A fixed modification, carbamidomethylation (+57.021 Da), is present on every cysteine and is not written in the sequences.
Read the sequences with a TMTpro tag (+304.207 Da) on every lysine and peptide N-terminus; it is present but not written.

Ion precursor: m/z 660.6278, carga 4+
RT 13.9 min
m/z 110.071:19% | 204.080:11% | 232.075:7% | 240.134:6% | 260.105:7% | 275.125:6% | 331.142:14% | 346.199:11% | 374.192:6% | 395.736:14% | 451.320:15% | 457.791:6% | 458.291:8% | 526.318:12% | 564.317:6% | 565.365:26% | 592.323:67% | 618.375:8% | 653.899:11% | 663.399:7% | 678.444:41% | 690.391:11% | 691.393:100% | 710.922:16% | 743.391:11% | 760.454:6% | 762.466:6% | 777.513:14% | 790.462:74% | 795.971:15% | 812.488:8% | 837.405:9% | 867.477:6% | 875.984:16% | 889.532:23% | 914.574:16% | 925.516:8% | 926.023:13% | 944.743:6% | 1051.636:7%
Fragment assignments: 451.32 y(1) | 565.37 y(2) | 678.44 y(3) | 777.51 y(4) | 914.57 y(5) | 457.79 y(5)(2+) | 1051.64 y(6) | 526.32 y(6)(2+) | 618.38 y(8)(2+) | 653.90 y(9)(2+) | 710.92 y(10)(2+) | 760.45 y(11)(2+) | 795.97 y(12)(2+) | 875.98 y(13)(2+) | 925.52 y(14)(2+) | 592.32 b(3) | 691.39 b(4) | 790.46 b(5) | 889.53 b(6) | 867.48 y(13)-NH3(2+) | 663.40 a(4) | 762.47 a(5) | 204.08 int CA-CO | 232.08 int CA | 260.11 int VC | 275.13 int HH | 331.14 int VCA | 374.19 int HHV | 110.07 imm(H) | 926.02 y(14)(2+) M+1
Proposed peptides:
1) GTEVVVCAVNALAHHVLNK 0.99
Elemental formula: C104[13C]14H197N29[15N]4O32S
Calculated monoisotopic mass: 2638.4874 Da
Precursor mass error: -2.0 ppm
Intensity explained: 87%
Bonds covered: 15 of 18
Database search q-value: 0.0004
Protein match: Mitochondrial enolase superfamily member 1 (ENOSF1, Q7L5Y1)
Protein positions: 61-79
Measured neutral mass: 2638.482 Da
Order not shown by the fragments: G1-E3, L12-A13

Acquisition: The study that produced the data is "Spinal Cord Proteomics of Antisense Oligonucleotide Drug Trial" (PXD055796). The sample is from Homo sapiens. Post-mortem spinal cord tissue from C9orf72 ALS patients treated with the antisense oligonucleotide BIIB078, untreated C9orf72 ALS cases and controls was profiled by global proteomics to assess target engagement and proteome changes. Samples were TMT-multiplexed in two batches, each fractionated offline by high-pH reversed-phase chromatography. Sample conditions: run type: fraction series; material: spinal cord tissue; extract: high-pH reversed-phase peptide fraction; fraction: 57. Digestion was done with trypsin. Instrument: Orbitrap Astral, HCD.